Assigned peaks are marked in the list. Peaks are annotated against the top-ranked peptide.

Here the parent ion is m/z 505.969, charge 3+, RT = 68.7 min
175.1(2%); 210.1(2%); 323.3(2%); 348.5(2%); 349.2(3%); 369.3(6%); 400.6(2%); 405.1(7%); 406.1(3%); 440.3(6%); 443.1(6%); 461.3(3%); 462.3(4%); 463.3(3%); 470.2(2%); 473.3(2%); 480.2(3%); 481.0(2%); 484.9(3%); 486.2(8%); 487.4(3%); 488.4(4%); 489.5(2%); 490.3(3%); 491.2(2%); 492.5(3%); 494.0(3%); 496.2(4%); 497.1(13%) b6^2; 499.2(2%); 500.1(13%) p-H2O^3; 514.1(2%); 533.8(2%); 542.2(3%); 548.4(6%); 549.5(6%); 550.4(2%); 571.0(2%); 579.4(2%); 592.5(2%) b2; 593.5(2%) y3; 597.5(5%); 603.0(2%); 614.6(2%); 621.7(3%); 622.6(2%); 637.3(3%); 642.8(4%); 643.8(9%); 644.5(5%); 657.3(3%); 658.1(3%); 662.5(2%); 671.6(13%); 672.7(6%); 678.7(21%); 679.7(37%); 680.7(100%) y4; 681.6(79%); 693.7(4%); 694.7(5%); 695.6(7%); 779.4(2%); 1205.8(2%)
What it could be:
  [TMTpro]-WTRSSAAK[TMTpro] via the M+1 peak | unlikely
  [TMTpro]-LVDFGSAAK[TMTpro] | unlikely
The fragments do not clearly separate these candidates.
Precursor neutral mass: 1514.885 Da (M+1 peak)

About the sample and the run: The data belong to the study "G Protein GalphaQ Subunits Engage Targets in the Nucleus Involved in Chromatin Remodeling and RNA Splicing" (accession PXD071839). Species sampled: Homo sapiens. Proximity labeling screen to identify signaling partners of the G protein alpha subunit Galphaq in HEK293A cells using TurboID fused to wild-type or constitutively active (Q209L) Galphaq, with a plasma membrane-targeted TurboID-CaaX as a non-specific control, each in triplicate. Biotinylated proteins were captured by streptavidin and quantified by TMT10plex multiplexed LC-MS/MS. Experimental condition: strain: HEK293A; material: cells; extract: streptavidin pulldown of biotinylated proteins; multiplexed conditions: Galphaq(Q209L)-TurboID, Galphaq(wild type)-TurboID, TurboID-CaaX control. Proteolytic enzyme: trypsin. Acquisition: CID on Orbitrap Fusion. Expect fragment mass errors of up to 0.5 m/z.